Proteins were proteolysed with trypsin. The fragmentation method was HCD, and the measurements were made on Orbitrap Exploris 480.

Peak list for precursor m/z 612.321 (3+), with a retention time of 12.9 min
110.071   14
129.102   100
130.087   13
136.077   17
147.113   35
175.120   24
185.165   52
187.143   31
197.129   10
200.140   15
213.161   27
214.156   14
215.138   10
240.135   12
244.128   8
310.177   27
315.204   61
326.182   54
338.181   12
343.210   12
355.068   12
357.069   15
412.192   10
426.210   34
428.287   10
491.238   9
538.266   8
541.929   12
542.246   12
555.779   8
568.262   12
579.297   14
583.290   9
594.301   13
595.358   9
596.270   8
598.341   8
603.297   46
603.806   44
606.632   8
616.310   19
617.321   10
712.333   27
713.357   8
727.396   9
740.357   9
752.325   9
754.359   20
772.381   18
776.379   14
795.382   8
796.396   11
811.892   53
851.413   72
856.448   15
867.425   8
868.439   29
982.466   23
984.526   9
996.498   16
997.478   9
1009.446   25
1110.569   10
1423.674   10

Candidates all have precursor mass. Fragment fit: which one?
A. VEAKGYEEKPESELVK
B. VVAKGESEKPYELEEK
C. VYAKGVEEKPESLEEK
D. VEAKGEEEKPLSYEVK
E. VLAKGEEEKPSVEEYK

It is E, VLAKGEEEKPSVEEYK. b and y ions with a match: 4 for A, 2 for B, 2 for C, 3 for D and 15 for E.

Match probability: 99%
Peak assignments: 147.113 = y(1) | 310.177 = y(2) | 568.262 = y(4) | 754.359 = y(6) | 851.413 = y(7) | 426.210 = y(7)^2 | 1423.674 = y(12) | 712.333 = y(12)^2 | 776.379 = y(13)^2 | 811.892 = y(14)^2 | 868.439 = y(15)^2 | 579.297 = y(15)^3 | 213.161 = b(2) | 727.396 = b(7) | 856.448 = b(8) | 984.526 = b(9) | 129.102 = y(1)-H2O | 130.087 = y(1)-NH3 | 185.165 = a(2) | 542.246 = int PSVEE | 136.077 = immonium Y